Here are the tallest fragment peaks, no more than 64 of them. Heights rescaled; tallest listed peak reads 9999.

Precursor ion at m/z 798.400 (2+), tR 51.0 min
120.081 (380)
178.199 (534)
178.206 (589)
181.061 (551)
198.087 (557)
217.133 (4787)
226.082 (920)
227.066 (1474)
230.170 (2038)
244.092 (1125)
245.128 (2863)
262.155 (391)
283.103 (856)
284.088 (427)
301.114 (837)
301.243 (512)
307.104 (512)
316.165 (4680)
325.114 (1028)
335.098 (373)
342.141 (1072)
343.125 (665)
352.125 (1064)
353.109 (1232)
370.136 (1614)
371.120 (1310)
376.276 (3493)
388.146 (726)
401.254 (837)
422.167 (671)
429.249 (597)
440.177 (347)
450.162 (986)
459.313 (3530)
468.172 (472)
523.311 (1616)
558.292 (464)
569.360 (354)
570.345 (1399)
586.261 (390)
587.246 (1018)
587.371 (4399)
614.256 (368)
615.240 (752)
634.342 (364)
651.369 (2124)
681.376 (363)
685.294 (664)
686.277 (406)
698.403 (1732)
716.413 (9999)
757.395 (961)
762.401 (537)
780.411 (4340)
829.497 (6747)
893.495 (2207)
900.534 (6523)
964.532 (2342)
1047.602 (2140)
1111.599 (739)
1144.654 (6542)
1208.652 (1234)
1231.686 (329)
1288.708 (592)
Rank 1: QDGSPFAIEQM[Oxidation]K[TMT6plex]
Conf.: 99%
PTMs: oxidation on M11 and a TMT 6/10/11-plex tag on K12 | Calculated monoisotopic mass: 1594.7864 Da | Share of listed intensity explained: 76% | Bond coverage: 10 of 11 | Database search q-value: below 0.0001 | Organism: Mus musculus
Fragment matches: 120.081 [immonium F] | 226.082 [b2-H2O] | 227.066 [b2-NH3] | 230.170 [cleaved tag] | 244.092 [b2] | 283.103 [b3-H2O] | 284.088 [b3-NH3] | 301.114 [b3] | 316.165 [int. PFA] | 370.136 [b4-H2O] | 371.120 [b4-NH3] | 376.276 [y1] | 388.146 [b4] | 429.249 [int. PFAI] | 459.313 [y2-CH4SO] | 468.172 [b5-NH3] | 523.311 [y2] | 558.292 [int. PFAIE] | 587.371 [y3-CH4SO] | 614.256 [b6-H2O] | 615.240 [b6-NH3] | 634.342 [y3-NH3] | 651.369 [y3] | 685.294 [b7-H2O] | 686.277 [b7-NH3] | 716.413 [y4-CH4SO] | 762.401 [y4-H2O] | 780.411 [y4] | 829.497 [y5-CH4SO] | 893.495 [y5] | 900.534 [y6-CH4SO] | 964.532 [y6] | 1047.602 [y7-CH4SO] | 1111.599 [y7] | 1144.654 [y8-CH4SO] | 1208.652 [y8] | 1231.686 [y9-CH4SO] | 1288.708 [y10-CH4SO]

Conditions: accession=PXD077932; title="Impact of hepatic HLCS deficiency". The specimen is from Mus musculus. Experimental condition: run type: fraction series; material: liver; genotype: Hlcs floxed; time: 24 h fasted; tmt mix: eGFP-injected control and iCre-injected Hlcs liver knockout; fraction: 24. Cleaved with trypsin. Acquisition details: instrument Orbitrap Fusion Lumos, fragmentation HCD.